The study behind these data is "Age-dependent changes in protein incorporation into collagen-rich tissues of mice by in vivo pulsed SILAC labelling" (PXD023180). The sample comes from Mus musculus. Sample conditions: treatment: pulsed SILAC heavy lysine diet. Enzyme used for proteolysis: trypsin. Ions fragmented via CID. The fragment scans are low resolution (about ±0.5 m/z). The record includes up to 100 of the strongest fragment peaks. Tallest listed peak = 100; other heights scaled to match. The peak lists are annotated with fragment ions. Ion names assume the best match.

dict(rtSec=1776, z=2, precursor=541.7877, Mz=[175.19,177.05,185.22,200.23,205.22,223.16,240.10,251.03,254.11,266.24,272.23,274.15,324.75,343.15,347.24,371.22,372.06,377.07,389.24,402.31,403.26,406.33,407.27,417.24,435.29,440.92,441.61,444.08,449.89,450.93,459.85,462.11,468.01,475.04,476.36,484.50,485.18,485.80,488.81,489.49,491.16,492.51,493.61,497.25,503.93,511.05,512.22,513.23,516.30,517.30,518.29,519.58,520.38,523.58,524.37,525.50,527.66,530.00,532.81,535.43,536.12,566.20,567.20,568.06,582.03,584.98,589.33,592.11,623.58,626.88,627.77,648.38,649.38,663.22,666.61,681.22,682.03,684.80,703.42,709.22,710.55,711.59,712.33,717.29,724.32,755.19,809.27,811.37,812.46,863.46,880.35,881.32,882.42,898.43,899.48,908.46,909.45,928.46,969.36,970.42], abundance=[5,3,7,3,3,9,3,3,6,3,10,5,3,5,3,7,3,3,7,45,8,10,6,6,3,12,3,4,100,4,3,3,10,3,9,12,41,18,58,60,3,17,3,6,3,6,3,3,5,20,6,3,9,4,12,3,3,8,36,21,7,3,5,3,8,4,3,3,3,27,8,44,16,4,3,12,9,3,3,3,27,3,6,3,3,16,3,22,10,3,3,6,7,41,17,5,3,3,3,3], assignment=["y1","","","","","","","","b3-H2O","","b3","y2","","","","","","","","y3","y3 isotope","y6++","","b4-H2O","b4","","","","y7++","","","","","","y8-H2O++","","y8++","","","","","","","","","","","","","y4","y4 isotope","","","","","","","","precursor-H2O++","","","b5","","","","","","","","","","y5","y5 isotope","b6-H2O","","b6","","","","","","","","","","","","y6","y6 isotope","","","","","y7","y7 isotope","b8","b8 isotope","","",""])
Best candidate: LASYMDKVR
Certainty: confident
Modified residues: none
Calculated monoisotopic mass: 1081.5590 Da
Error: +1.7 ppm
Explained intensity: 47%
Bond coverage: 8 of 8
Protein: Keratin, type I cytoskeletal 10 (Krt10, P02535)
Neutral mass: 1081.561 Da
Residues the ladder does not order: none